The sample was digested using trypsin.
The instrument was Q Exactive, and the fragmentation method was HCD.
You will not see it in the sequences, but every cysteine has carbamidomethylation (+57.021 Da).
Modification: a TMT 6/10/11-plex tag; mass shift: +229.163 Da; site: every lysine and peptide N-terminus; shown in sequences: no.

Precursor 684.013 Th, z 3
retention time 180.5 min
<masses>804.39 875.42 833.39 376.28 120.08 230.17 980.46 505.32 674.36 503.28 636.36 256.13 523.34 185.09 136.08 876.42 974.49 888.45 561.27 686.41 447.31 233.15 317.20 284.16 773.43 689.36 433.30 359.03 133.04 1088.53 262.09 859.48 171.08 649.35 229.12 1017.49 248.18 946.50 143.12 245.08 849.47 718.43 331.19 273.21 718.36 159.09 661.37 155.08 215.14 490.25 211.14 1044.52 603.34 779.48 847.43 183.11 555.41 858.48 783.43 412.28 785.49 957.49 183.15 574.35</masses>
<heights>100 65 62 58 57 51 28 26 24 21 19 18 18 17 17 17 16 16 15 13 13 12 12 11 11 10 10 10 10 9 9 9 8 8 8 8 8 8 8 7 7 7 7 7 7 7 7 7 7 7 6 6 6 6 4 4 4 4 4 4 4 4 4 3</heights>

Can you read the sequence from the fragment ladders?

At charge 3+, a precursor m/z of 684.013 gives a neutral mass of 2049.017 Da.

y ions, from the C-terminus, starting at water plus a proton (19.018):
y1 376.28: +357.26 = K(+229.16)
y2 505.32: +129.04 = E
y3 636.36: +131.04 = M
y4 783.43: +147.07 = F
y6 957.49: +174.06 = possibly S + S
Spacing between the final y ion and MH+: 1092.53 = a gap (residues unknown)

b series, N-terminal end first, starting from the mass of a proton (1.007):
b2 490.25: +489.24 = a gap consistent with E + M, after taking off the terminal +229.16
b3 603.34: +113.09 = L/I
b4 718.36: +115.02 = D
b5 833.39: +115.03 = D
b6 980.46: +147.07 = F

From b 980.46, y 957.49 and the neutral mass: 113.08 = L/I

So far the sequence reads [gap 489.24]LDDFL[gap 174.06]FMEK, with masses in place of the unread parts. Leu and Ile weigh the same, so both are written L.

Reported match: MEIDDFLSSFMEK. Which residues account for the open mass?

The gap of 489.24 is (+229.16)-ME, calculated 489.246.
The gap of 174.06 is SS, calculated 174.064.
The whole peptide comes to 2049.020 Da, against 2049.017 measured.

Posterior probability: 0.99
What each peak is:
- immonium F, 120.08
- whole tag, 230.17
- y1+, 376.28
- b2+, 490.25
- y2+, 505.32
- b3+, 603.34
- y3+, 636.36
- b4+, 718.36
- y4+, 783.43
- b5+, 833.39
- y6+, 957.49
- b6+, 980.46